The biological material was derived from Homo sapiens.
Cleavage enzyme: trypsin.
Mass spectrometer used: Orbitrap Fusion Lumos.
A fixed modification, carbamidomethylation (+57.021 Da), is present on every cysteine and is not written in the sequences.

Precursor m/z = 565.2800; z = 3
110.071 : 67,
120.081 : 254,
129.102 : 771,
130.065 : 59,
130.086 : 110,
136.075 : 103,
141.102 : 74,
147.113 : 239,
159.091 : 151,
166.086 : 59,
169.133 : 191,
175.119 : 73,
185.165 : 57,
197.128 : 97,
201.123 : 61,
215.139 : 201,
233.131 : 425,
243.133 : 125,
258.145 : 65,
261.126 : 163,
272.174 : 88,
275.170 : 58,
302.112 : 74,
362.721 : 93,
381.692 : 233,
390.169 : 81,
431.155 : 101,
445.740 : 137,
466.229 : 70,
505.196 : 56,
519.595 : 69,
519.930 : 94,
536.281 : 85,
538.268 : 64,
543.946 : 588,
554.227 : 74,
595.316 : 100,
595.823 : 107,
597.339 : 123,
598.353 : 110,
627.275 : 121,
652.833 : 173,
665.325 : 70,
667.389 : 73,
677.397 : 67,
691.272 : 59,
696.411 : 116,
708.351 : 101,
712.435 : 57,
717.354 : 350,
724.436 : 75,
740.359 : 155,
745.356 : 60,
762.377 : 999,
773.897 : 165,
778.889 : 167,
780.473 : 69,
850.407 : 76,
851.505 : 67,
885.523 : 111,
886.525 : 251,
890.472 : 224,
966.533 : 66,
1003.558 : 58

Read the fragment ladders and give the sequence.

Precursor m/z = 565.2800, charge = 3+, neutral mass = 1692.818 Da.

The y-ion series, read from the C-terminus, with a start of 19.018 (water plus a proton):
y1 147.113: +128.095 = K
y2 275.170: +128.057 = Q
y4 536.281: +261.111 = a gap consistent with F + N
y5 665.325: +129.044 = E
y6 762.377: +97.052 = P
y7 890.472: +128.095 = K
y8 1003.558: +113.086 = L/I
What remains between the final y ion and the whole peptide (MH+)? 690.27 = a stretch that the mass alone does not identify

b ions read from the N-terminal end; the starting point is a proton (1.007):
b2 261.126: +260.119 = a gap consistent with L/I + M(+15.99), or P + Y
b3 390.169: +129.043 = E
b4 505.196: +115.027 = D
b5 691.272: +186.076 = W

Sequence with mass gaps: [260.119]EDWLKPE[261.111]QK. Read L as L or I.

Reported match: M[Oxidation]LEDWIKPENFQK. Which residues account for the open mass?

M[Oxidation]L weighs 260.119, for the gap of 260.119.
NF weighs 261.111, for the gap of 261.111.
Peptide mass: 1692.818 Da (calculated).

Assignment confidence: almost certain, 99%
Peaks accounted for: 120.08 is immonium F, 129.10 is y1-H2O, 130.09 is y1-NH3, 147.11 is y1, 159.09 is immonium W, 197.13 is b2-CH4SO, 215.14 is int LE-CO, 233.13 is a2, 243.13 is int LE, 258.15 is y2-NH3, 261.13 is b2, 275.17 is y2, 302.11 is int DW, 381.69 is y6++, 390.17 is b3, 431.16 is int EDW, 445.74 is y7++, 505.20 is b4, 536.28 is y4, 543.95 is prec-CH4SO+++, 595.32 is y9++, 595.82 is y9++ M+1, 627.28 is b5-CH4SO, 652.83 is y10++, 665.33 is y5, 691.27 is b5, 708.35 is y11-H2O++, 717.35 is y11++, 740.36 is b6-CH4SO, 745.36 is y6-NH3, 762.38 is y6, 773.90 is y12++, 890.47 is y7, 1003.56 is y8